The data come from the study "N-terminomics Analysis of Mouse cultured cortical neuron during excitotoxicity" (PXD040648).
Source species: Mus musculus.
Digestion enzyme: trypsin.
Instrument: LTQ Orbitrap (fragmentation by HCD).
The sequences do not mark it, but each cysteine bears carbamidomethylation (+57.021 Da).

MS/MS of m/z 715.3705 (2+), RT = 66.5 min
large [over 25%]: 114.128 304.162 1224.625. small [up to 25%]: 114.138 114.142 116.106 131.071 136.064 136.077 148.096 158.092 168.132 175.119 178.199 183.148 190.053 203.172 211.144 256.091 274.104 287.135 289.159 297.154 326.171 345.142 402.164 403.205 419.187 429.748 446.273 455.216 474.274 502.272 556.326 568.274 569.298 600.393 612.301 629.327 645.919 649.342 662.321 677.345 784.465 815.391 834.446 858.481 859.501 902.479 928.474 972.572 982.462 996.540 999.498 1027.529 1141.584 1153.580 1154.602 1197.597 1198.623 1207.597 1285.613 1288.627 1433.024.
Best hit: (+28.03)-IM(+15.99)NVIGEPIDER
How sure: strong
Precursor error: -1.3 ppm; Share of listed intensity explained: 75%; Protein match: ATP synthase F(1) complex catalytic subunit beta, mitochondrial (Atp5f1b, P56480); Species: Mus musculus; Stretches of unproven order: G6-E7, P8-I9
Fragment annotation: 114.128 = a(1), 158.092 = y(1)-NH3, 175.119 = y(1), 183.148 = int PI-CO, 211.144 = int PI, 287.135 = y(2)-NH3, 289.159 = b(2), 304.162 = y(2), 326.171 = int PID, 402.164 = y(3)-NH3, 403.205 = b(3), 419.187 = y(3), 455.216 = int EPID, 474.274 = a(4), 502.272 = b(4), 612.301 = y(5)-NH3, 629.327 = y(5), 815.391 = y(7), 928.474 = y(8), 1027.529 = y(9), 1141.584 = y(10), 1224.625 = y(11)-CH4SO, 1288.627 = y(11)